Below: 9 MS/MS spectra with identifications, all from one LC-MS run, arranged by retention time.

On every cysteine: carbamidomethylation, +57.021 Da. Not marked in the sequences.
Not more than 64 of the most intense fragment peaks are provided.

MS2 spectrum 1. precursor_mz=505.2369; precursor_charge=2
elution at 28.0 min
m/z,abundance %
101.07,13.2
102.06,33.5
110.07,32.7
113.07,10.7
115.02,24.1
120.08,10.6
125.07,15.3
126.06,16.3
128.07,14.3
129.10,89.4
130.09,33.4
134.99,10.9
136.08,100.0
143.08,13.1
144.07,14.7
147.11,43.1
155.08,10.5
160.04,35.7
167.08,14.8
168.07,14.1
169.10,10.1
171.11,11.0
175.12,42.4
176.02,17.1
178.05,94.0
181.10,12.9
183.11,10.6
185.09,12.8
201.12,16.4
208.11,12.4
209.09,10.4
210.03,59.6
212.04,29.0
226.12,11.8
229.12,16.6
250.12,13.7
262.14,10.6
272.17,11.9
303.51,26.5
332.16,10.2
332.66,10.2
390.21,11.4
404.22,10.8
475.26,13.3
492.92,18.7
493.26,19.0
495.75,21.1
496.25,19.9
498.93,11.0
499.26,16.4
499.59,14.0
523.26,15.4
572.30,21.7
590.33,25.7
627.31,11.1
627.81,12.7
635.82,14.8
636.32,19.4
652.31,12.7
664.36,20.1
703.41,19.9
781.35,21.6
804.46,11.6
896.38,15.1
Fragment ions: 175.12 is y1 +R; 523.26 is y4 +AYN; 652.31 is y5 +E; 781.35 is y6 +E; 896.38 is y7 +D; 229.12 is b2 +LD; 201.12 is a2; 102.06 is imm(E); 136.08 is imm(Y)
Best candidate: LDEEAYNR [0.98]
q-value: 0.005

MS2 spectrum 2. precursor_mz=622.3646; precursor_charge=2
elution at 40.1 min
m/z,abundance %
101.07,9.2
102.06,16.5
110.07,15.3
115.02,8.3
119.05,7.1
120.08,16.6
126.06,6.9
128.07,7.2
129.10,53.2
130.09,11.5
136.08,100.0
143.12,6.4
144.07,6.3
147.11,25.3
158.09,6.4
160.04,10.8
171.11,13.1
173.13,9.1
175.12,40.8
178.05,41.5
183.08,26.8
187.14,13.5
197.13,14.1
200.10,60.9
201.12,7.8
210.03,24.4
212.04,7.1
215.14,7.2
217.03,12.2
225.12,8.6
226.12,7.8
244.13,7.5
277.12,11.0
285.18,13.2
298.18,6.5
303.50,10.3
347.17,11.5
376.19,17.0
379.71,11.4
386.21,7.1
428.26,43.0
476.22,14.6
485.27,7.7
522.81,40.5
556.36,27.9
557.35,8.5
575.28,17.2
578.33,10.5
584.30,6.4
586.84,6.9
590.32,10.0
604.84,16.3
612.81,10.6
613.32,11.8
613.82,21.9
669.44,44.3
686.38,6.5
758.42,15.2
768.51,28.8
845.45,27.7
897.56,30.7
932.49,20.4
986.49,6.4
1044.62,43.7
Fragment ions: 175.12 is y1 +R; 428.26 is y4 +PGV; 556.36 is y5 +K; 669.44 is y6 +I; 768.51 is y7 +V; 897.56 is y8 +E; 1044.62 is y9 +F; 522.81 is y9++; 586.84 is y10++ +Q; 200.10 is b2 +AQ; 347.17 is b3 +F; 476.22 is b4 +E; 575.28 is b5 +V; 158.09 is y1-NH3; 578.33 is y10-NH3++; 183.08 is b2-NH3; 277.12 is internal-FE; 101.07 is imm(Q); 102.06 is imm(E); 120.08 is imm(F)
Best candidate: AQFEVIKPGVR [0.99]
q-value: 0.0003 | Protein: D-3-phosphoglycerate dehydrogenase (serA, A0ABT6TF53) | Location: 216-226

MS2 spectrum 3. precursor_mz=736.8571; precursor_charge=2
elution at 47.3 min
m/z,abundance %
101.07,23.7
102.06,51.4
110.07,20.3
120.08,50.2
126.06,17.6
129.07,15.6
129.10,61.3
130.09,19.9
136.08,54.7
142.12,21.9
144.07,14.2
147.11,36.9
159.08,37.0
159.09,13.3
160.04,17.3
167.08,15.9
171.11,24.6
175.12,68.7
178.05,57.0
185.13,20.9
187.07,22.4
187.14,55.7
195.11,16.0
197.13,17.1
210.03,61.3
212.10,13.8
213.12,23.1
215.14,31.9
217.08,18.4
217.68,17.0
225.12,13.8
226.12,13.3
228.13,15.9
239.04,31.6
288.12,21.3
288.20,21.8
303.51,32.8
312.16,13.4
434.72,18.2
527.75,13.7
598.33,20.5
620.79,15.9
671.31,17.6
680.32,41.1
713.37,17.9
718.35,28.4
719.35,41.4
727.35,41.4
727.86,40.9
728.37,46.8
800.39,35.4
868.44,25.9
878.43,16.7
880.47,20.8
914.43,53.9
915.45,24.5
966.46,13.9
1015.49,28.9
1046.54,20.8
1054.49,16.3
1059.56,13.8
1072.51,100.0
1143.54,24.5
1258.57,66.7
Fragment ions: 175.12 is y1 +R; 288.20 is y2 +L; 598.33 is y4 +YF; 713.37 is y5 +D; 800.39 is y6 +S; 914.43 is y7 +N; 1015.49 is y8 +T; 1072.51 is y9 +G; 1143.54 is y10 +A; 1258.57 is y11 +D; 680.32 is y12++ +T; 215.14 is b2 +LT; 1054.49 is y9-H2O; 527.75 is y9-H2O++; 620.79 is y11-H2O++; 671.31 is y12-H2O++; 197.13 is b2-H2O; 312.16 is b3-H2O; 187.14 is a2; 101.07 is internal-AG-CO; 129.07 is internal-AG; 159.08 is internal-GT; 187.07 is internal-DA; 217.08 is internal-TD; 288.12 is internal-TDA; 120.08 is imm(F); 136.08 is imm(Y)
Best candidate: LTDAGTNSDYFLR [0.99]
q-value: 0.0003 | Protein: YugN family protein (KB449_15860, A0ABT6TIS2) | Location: 43-55

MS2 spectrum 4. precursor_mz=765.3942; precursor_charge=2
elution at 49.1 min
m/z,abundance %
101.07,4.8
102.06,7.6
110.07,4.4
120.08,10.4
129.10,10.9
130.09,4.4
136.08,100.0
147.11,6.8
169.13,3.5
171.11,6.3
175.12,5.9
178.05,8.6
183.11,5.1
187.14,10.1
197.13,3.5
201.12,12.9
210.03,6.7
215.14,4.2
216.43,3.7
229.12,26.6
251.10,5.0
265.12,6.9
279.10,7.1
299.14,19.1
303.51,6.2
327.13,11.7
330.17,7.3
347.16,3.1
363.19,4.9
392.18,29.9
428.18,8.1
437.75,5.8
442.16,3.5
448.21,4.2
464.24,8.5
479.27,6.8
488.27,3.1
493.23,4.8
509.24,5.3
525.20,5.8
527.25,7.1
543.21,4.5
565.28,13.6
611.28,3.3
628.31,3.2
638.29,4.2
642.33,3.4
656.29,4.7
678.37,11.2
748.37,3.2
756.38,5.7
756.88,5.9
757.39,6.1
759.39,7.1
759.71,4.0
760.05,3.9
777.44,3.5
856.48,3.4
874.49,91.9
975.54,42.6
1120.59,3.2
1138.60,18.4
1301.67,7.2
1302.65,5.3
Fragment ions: 147.11 is y1 +K; 363.19 is y3 +SE; 464.24 is y4 +T; 565.28 is y5 +T; 678.37 is y6 +L; 777.44 is y7 +V; 874.49 is y8 +P; 437.75 is y8++; 975.54 is y9 +T; 488.27 is y9++; 1138.60 is y10 +Y; 1301.67 is y11 +Y; 229.12 is b2 +LD; 392.18 is b3 +Y; 656.29 is b5 +YT; 129.10 is y1-H2O; 130.09 is y1-NH3; 856.48 is y8-H2O; 479.27 is y9-H2O++; 1120.59 is y10-H2O; 642.33 is y11-H2O++; 638.29 is b5-H2O; 201.12 is a2; 756.38 is parent-H2O++; 756.88 is parent-NH3++; 169.13 is internal-PV-CO; 187.14 is internal-LT-CO; 197.13 is internal-PV; 215.14 is internal-LT; 251.10 is internal-DY-CO; 265.12 is internal-YT; 279.10 is internal-DY; 299.14 is internal-YY-CO; 327.13 is internal-YY; 428.18 is internal-YYT; 442.16 is internal-DYY; 543.21 is internal-DYYT; 102.06 is imm(E); 136.08 is imm(Y)
Best candidate: LDYYTPVLTTSEK [0.99]
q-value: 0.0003 | Protein: ABC transporter substrate-binding protein (KB449_15120, A0ABT6THI5) | Location: 245-257

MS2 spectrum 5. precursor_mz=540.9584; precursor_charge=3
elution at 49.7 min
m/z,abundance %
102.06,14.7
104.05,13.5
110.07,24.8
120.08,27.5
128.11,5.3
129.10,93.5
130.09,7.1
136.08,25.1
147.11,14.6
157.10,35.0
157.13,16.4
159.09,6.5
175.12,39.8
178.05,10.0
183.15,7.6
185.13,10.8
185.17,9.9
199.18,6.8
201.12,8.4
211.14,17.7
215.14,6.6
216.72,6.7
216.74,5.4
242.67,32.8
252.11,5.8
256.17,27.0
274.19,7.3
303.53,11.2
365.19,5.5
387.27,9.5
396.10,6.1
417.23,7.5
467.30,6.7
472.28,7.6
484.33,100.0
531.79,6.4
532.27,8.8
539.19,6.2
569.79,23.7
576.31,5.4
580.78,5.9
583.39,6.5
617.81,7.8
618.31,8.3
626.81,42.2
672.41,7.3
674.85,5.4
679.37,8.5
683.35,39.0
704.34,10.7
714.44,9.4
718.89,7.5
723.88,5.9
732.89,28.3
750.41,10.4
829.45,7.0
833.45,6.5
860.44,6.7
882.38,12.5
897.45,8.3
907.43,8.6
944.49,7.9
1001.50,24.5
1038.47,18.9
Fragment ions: 175.12 is y1 +R; 274.19 is y2 +V; 387.27 is y3 +L; 484.33 is y4 +P; 242.67 is y4++; 583.39 is y5 +V; 714.44 is y6 +M; 829.45 is y7 +D; 944.49 is y8 +D; 1001.50 is y9 +G; 569.79 is y10++ +H; 626.81 is y12++ +GG; 683.35 is y13++ +L; 732.89 is y14++ +V; 157.10 is b2 +GV; 256.17 is b3 +V; 907.43 is b10; 1038.47 is b11 +M; 723.88 is b15++; 467.30 is y4-NH3; 129.10 is a2; 183.15 is internal-PL-CO; 211.14 is internal-PL; 252.11 is internal-GGH; 365.19 is internal-LGGH; 104.05 is imm(M); 110.07 is imm(H)
Best candidate: GVVLGGHGDDMVPLVR [0.99]
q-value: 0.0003

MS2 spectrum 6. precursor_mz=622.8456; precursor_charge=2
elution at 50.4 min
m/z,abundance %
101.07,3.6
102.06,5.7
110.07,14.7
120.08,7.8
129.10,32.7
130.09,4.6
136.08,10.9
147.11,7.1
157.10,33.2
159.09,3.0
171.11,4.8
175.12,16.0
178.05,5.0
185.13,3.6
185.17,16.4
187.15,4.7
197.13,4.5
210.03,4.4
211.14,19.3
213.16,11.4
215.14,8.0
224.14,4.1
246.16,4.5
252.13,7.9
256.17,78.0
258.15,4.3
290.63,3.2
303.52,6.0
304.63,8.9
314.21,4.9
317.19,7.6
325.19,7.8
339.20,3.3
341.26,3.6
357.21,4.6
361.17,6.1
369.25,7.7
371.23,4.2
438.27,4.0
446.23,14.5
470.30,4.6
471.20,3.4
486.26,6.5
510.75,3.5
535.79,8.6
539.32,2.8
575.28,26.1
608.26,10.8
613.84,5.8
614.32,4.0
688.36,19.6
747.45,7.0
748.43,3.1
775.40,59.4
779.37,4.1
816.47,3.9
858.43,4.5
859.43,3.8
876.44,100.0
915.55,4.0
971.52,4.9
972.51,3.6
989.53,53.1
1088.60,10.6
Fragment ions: 175.12 is y1 +R; 246.16 is y2 +A; 317.19 is y3 +A; 446.23 is y4 +E; 575.28 is y5 +E; 688.36 is y6 +L; 775.40 is y7 +S; 876.44 is y8 +T; 989.53 is y9 +L; 1088.60 is y10 +V; 157.10 is b2 +GV; 256.17 is b3 +V; 369.25 is b4 +L; 470.30 is b5 +T; 858.43 is y8-H2O; 859.43 is y8-NH3; 971.52 is y9-H2O; 486.26 is y9-H2O++; 535.79 is y10-H2O++; 539.32 is b6-H2O; 129.10 is a2; 341.26 is a4; 613.84 is parent-H2O++; 185.17 is internal-VL-CO; 187.15 is internal-LT-CO; 197.13 is internal-LT-H2O; 213.16 is internal-VL; 215.14 is internal-LT; 314.21 is internal-VLT; 102.06 is imm(E)
Best candidate: GVVLTSLEEAAR [0.99]
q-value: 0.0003 | Protein: Fe-S cluster assembly protein SufD (sufD, A0ABT6TEN9) | Location: 110-121

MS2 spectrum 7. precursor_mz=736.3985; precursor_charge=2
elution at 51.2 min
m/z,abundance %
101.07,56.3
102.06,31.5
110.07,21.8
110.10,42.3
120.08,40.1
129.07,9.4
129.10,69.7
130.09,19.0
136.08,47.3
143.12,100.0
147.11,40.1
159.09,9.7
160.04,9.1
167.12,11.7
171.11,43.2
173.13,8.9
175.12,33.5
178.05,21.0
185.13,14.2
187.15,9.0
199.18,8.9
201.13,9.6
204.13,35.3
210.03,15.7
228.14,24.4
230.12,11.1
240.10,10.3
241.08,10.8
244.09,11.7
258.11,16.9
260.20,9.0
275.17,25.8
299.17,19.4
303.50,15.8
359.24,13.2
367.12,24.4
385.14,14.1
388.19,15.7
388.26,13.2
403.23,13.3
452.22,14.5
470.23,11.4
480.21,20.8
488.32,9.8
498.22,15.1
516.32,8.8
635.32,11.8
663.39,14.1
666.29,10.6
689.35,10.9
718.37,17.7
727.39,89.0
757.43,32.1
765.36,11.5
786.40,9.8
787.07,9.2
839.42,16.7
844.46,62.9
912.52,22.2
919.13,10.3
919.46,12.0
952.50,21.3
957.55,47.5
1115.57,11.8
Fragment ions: 175.12 is y1 +R; 488.32 is y4 +IIS; 757.43 is y7 +GPD; 844.46 is y8 +S; 957.55 is y9 +L; 244.09 is b2 +QD; 385.14 is b4-NH3; 498.22 is b5-NH3; 101.07 is a1; 727.39 is parent-H2O++
Best candidate: QDGTILSGPDIISR [0.90]
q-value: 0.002 | Protein: Ribonuclease J (rnj, A0ABT6TJX5) | Location: 480-493

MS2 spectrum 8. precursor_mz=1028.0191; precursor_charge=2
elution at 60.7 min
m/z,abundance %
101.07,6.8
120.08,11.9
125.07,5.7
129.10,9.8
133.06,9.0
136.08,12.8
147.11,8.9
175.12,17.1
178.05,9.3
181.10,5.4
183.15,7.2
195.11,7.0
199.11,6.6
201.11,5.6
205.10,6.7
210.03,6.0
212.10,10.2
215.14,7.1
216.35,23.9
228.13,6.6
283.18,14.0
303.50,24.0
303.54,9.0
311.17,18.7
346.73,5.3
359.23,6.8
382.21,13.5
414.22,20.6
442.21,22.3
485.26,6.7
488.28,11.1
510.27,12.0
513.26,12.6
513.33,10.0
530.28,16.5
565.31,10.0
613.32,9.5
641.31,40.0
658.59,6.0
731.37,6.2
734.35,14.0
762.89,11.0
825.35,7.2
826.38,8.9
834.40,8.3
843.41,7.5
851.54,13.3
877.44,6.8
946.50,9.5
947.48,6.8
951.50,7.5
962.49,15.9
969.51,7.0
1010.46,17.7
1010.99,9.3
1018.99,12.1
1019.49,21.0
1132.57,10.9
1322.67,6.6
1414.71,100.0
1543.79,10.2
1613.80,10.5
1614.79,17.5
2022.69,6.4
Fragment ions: 175.12 is y1 +R; 359.23 is y3 +LA; 488.28 is y4 +E; 734.35 is y6 +MD; 946.50 is y8 +LV; 1132.57 is y9 +W; 1414.71 is y12 +PGQ; 1613.80 is y14 +AQ; 962.49 is y18++; 442.21 is b5; 513.26 is b6 +A; 641.31 is b7 +Q; 762.89 is y13-H2O++; 201.11 is a2; 414.22 is a5; 485.26 is a6; 613.32 is a7; 1019.49 is parent-NH3++; 212.10 is internal-PGG; 228.13 is internal-GVA; 311.17 is internal-PGGV; 382.21 is internal-PGGVA; 510.27 is internal-PGGVAQ; 530.28 is internal-WLVM; 101.07 is imm(Q)
Best candidate: MPGGVAQPGQWLVMDELAR [0.99]
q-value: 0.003 | Protein: Sulfite reductase [NADPH] hemoprotein beta-component (cysI, A0ABT6THZ5) | Location: 84-102

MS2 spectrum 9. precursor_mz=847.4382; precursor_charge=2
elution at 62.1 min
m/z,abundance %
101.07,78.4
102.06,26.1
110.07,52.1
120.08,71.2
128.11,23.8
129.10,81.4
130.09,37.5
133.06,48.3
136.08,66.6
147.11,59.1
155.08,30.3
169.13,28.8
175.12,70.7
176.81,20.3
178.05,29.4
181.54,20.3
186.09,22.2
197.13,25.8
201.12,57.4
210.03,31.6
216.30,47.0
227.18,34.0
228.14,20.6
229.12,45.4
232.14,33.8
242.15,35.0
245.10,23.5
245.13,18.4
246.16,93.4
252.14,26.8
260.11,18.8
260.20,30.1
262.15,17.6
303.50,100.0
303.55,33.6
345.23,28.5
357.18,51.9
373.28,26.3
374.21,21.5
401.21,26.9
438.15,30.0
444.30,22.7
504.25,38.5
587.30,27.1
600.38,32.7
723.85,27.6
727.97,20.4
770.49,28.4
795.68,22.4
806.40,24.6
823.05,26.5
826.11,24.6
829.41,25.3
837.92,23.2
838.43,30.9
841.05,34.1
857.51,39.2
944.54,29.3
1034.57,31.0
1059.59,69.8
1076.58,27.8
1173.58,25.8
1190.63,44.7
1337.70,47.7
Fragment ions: 175.12 is y1 +R; 232.14 is y2 +G; 345.23 is y3 +L; 444.30 is y4 +V; 600.38 is y6 +GV; 770.49 is y8 +GL; 857.51 is y9 +S; 944.54 is y10 +S; 1059.59 is y11 +D; 1190.63 is y12 +M; 1337.70 is y13 +F; 229.12 is b2 +DL; 357.18 is b3 +Q; 504.25 is b4 +F; 1173.58 is y12-NH3; 587.30 is y12-NH3++; 201.12 is a2; 838.43 is parent-H2O++; 228.14 is internal-GLG; 101.07 is imm(Q); 120.08 is imm(F)
Best candidate: DLQFMDSSGLGVVLGR [0.99]
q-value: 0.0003 | Protein: Anti-sigma F factor antagonist (spoIIAA, A0ABT6TF16) | Location: 52-67

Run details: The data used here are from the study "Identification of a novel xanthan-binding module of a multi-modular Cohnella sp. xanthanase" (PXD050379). This one is from Cohnella sp. Culture supernatants in LDS buffer, short NuPAGE run, in-gel trypsin digestion; nanoLC C18 110 min gradient on Q Exactive HF-X, positive DDA HCD; MaxQuant LFQ. Conditions of this sample: strain: 56 VKM B-36720; genome: JAZDQE000000000; material: culture supernatant (secretome); extract: in-gel tryptic digest. Protease used: trypsin. The method of fragmentation was HCD.